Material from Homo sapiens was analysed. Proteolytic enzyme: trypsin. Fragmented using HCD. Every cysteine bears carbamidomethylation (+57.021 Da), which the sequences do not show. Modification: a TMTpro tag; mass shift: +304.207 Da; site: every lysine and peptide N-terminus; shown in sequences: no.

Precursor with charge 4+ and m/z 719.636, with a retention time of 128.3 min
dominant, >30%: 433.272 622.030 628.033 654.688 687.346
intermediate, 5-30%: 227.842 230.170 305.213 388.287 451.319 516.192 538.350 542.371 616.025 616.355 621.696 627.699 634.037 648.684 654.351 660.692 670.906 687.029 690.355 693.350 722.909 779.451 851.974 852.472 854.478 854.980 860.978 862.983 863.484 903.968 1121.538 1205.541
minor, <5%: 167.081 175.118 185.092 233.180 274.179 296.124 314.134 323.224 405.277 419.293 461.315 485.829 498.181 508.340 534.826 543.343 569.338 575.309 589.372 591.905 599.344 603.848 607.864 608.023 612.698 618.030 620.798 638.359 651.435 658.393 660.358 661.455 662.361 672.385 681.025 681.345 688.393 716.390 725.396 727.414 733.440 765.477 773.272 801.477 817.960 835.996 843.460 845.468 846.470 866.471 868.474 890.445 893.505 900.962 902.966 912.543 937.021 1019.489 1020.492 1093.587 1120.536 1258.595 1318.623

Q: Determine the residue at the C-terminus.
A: Lysine, written K.

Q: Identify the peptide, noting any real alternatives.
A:
  QPCPSESDIITEEDKSK (very high, 99%)

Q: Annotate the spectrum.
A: 305.213 -> cleaved tag, 405.277 -> a1, 433.272 -> b1, 451.319 -> y1, 485.829 -> y3^2, 534.826 -> y4-17^2, 538.350 -> y2, 543.343 -> y4^2, 607.864 -> y5^2, 662.361 -> a3, 672.385 -> y6^2, 690.355 -> b3, 722.909 -> y7^2, 779.451 -> y8^2, 835.996 -> y9^2, 893.505 -> y10^2, 937.021 -> y11^2, 1093.587 -> y14^2, 1205.541 -> b8, 1318.623 -> b9

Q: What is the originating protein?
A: PC4 and SFRS1-interacting protein (PSIP1, O75475), residues 202 to 218.